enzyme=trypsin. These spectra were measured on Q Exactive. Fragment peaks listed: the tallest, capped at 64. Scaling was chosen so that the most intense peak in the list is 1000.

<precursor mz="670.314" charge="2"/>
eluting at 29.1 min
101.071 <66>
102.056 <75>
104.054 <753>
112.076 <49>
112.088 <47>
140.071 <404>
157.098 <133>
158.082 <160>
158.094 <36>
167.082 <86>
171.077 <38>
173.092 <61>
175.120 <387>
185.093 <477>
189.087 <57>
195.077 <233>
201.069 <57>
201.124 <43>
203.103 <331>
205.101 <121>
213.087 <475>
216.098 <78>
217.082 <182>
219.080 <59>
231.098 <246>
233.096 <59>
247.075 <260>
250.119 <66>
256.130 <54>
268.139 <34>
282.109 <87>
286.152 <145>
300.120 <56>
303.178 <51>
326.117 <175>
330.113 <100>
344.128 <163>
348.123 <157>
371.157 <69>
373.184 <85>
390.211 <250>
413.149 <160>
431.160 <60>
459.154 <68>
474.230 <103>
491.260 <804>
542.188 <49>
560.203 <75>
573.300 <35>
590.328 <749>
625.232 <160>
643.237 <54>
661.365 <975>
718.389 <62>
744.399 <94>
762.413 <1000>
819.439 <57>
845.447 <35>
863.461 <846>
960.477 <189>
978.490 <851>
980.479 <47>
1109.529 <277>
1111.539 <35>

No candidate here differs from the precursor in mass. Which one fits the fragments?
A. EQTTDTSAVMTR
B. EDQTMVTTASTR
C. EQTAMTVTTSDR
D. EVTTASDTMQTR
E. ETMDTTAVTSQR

Answer: E

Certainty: confident
Assignments: 101.071 Imm-Q, 102.056 a1, 104.054 Imm-M, 112.088 Imm-R-NH3, 158.094 y1-NH3, 171.077 TS-H2O internal, 173.092 TA internal, 175.120 y1, 189.087 TS internal, 201.124 VT internal, 203.103 a2, 205.101 TM-CO internal, 213.087 b2-H2O, 216.098 SQ internal, 217.082 DT internal, 219.080 MD-CO internal, 231.098 b2, 233.096 TM internal, 247.075 MD internal, 286.152 y2-NH3, 303.178 y2, 330.113 TMD-H2O internal, 344.128 b3-H2O, 348.123 TMD internal, 373.184 y3-NH3, 390.211 y3, 459.154 b4-H2O, 474.230 y4-NH3, 491.260 y4, 560.203 b5-H2O, 573.300 y5-NH3, 590.328 y5, 661.365 y6, 744.399 y7-H2O, 762.413 y7, 845.447 y8-H2O, 863.461 y8, 960.477 y9-H2O, 978.490 y9, 1109.529 y10